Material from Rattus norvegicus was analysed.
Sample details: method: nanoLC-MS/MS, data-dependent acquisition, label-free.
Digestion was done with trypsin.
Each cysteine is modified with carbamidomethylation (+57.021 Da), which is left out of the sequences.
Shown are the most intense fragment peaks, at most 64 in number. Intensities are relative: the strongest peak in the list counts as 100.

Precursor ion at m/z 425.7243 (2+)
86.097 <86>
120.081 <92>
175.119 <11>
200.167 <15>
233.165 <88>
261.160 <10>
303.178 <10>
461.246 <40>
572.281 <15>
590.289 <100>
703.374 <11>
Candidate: FIESAGAR
P(correct): 99%
Theoretical neutral mass: 849.4345 Da; Backbone bonds with an ion: 5 of 7; Source protein: Gamma-glutamyl hydrolase (Ggh, Q62867); Species: Rattus norvegicus; Order not fixed by the main ion series: S4-A5, G6-A7
Identified fragments:
86.097 <86> <imm(L/I)>
120.081 <92> <imm(F)>
175.119 <11> <y1>
200.167 <15> <?>
233.165 <88> <a2>
261.160 <10> <b2>
303.178 <10> <y3>
461.246 <40> <y5>
572.281 <15> <y6-H2O>
590.289 <100> <y6>
703.374 <11> <y7>